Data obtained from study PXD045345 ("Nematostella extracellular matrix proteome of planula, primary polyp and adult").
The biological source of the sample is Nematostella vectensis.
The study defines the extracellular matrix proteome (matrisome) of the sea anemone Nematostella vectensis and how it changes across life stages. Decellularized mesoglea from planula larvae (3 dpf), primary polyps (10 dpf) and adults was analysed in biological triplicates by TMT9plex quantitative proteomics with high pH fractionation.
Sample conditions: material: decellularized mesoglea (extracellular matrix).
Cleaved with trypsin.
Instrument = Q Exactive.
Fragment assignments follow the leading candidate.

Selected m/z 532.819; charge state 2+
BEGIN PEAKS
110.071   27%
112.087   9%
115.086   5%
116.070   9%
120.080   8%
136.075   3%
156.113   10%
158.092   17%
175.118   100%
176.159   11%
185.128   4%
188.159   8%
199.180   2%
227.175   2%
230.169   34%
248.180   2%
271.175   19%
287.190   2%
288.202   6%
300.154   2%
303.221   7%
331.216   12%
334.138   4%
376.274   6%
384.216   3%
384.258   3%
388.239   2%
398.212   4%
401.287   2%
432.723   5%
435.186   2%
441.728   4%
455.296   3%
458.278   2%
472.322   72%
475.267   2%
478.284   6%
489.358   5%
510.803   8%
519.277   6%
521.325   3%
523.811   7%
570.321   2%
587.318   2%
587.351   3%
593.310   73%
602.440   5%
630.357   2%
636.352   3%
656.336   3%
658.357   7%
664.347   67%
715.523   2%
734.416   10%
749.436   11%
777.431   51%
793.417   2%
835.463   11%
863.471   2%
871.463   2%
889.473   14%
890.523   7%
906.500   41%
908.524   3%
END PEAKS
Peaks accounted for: imm(R-17) at 112.087, imm(F) at 120.080, y1-17 at 158.092, y1 at 175.118, AL internal at 185.128, LL-28 internal at 199.180, LL internal at 227.175, intact tag at 230.169, y2-17 at 271.175, y2 at 288.202, DAL internal at 300.154, a1 at 303.221, b1 at 331.216, FDA internal at 334.138, y3-17 at 384.258, y3 at 401.287, y4-17 at 455.296, y4 at 472.322, b2 at 478.284, precursor-18(2+) at 523.811, y5-17 at 570.321, y5 at 587.351, b3 at 593.310, a4 at 636.352, b4 at 664.347, y6 at 734.416, a5 at 749.436, b5 at 777.431
Best candidate: [TMT6plex]-TFDALLR
Confidence: 99%
PTMs: a TMT 6/10/11-plex tag on the N-terminus | Share of listed intensity explained: 70% | Cleavages seen: 6 of 6 | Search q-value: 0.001 | Taxon: Nematostella vectensis